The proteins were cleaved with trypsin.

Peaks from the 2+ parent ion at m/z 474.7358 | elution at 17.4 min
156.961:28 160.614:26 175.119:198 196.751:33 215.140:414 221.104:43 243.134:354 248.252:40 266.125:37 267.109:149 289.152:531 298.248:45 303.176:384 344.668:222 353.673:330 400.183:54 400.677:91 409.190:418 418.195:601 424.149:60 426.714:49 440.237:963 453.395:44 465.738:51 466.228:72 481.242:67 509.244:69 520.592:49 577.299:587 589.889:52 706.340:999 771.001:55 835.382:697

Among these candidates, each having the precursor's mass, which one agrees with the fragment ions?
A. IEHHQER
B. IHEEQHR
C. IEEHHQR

IEEHHQR, listed as C.

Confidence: confident, 99%
Explained peaks:
y1: 175.119
a2: 215.140
b2: 243.134
HQ internal: 266.125
EH internal: 267.109
y4²⁺: 289.152
y2: 303.176
y5-H2O²⁺: 344.668
y5²⁺: 353.673
y6-H2O²⁺: 409.190
y6²⁺: 418.195
y3: 440.237
parent-NH3²⁺: 466.228
y4: 577.299
y5: 706.340
y6: 835.382